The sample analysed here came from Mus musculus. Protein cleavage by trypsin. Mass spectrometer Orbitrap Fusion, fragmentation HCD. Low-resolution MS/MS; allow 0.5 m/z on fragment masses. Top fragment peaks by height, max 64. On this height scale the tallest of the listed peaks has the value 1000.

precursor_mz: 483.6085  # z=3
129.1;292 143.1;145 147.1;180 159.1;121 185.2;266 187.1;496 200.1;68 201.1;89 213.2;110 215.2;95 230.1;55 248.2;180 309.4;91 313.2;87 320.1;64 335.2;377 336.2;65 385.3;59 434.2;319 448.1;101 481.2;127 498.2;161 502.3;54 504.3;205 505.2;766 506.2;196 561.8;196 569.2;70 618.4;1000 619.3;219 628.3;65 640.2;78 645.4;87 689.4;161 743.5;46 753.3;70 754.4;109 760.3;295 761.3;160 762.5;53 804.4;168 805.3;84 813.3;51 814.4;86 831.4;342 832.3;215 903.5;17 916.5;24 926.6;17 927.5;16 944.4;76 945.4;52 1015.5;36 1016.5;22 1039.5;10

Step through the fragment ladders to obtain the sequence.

The 3+ precursor ion, m/z 483.6085, has neutral mass 1447.804 Da.

y series, reading in from the C-terminus, initial value water plus a proton (19.018):
y1 147.1: +128.1 = K/Q
y2 248.2: +101.1 = T
y3 335.2: +87.0 = S
y4 434.2: +99.0 = V
y5 505.2: +71.0 = A
y6 618.4: +113.2 = L/I
y7 689.4: +71.0 = A
y8 804.4: +115.0 = D
Step from the last y ion to MH+: 644.4 = an unresolved gap

b ladder from the N-terminus, baseline proton = 1.007:
b2 200.1: +199.1 = a mass that would fit A + K/Q
b3 313.2: +113.1 = L/I
b5 498.2: +185.0 = a mass that would fit A + N, or G + K/Q
b6 645.4: +147.2 = F
b7 760.3: +114.9 = D
b8 831.4: +71.1 = A
b9 944.4: +113.0 = L/I
b10 1015.5: +71.1 = A

Result: {199.1}L{185.0}FDALAVST(K/Q), incomplete where a mass is shown. L = Leu or Ile.

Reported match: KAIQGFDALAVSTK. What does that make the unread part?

KA weighs 199.132, for the gap of 199.1.
QG weighs 185.080, for the gap of 185.0.
Total: 1447.803 Da calculated, 1447.804 Da from the precursor.

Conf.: 0.99
Peak annotations: y(1)-H2O = 129.1; y(1) = 147.1; b(2) = 200.1; y(2)-H2O = 230.1; y(2) = 248.2; b(3) = 313.2; y(3) = 335.2; y(4) = 434.2; b(5)-NH3 = 481.2; b(5) = 498.2; y(5) = 505.2; y(5) iso1 = 506.2; y(11) 2+ = 569.2; y(6) = 618.4; y(6) iso1 = 619.3; b(6)-NH3 = 628.3; b(6) = 645.4; y(7) = 689.4; b(7) = 760.3; b(7) iso1 = 761.3; y(8) = 804.4; y(8) iso1 = 805.3; b(8)-H2O = 813.3; b(8) = 831.4; b(8) iso1 = 832.3; b(9) = 944.4; b(9) iso1 = 945.4; b(10) = 1015.5; b(10) iso1 = 1016.5